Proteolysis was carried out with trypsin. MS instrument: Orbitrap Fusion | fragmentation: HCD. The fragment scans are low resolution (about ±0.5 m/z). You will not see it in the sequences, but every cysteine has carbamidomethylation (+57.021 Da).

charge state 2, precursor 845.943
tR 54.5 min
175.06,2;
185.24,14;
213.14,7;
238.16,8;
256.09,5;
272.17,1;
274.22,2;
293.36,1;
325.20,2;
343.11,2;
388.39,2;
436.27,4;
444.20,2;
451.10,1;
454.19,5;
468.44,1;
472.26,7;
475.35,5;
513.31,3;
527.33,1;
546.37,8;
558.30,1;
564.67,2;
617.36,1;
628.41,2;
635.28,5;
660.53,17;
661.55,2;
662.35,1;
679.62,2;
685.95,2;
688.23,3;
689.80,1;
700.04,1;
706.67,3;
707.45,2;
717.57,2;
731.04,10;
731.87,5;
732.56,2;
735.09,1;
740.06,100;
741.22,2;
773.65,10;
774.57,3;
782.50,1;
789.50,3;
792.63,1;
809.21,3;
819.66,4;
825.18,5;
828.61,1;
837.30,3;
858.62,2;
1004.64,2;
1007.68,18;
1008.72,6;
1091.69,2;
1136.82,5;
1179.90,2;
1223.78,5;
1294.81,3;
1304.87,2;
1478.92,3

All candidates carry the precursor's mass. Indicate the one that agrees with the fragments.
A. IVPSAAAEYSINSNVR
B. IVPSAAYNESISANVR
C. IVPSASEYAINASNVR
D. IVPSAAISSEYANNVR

Candidate C: IVPSASEYAINASNVR. The counts of b and y ions that match are 11 for A, 11 for B, 16 for C and 10 for D.

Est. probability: 0.99
Fragment matches:
185.24 a(2)
213.14 b(2)
274.22 y(2)
388.39 y(3)
475.35 y(4)
546.37 y(5)
660.53 y(6)
661.55 y(6) isotope
731.04 y(14)-H2O(2+)
740.06 y(14)(2+)
773.65 y(7)
774.57 y(7) isotope
789.50 y(15)(2+)
819.66 a(8)
837.30 precursor-H2O(2+)
1007.68 y(9)
1008.72 y(9) isotope
1136.82 y(10)
1223.78 y(11)
1294.81 y(12)
1478.92 y(14)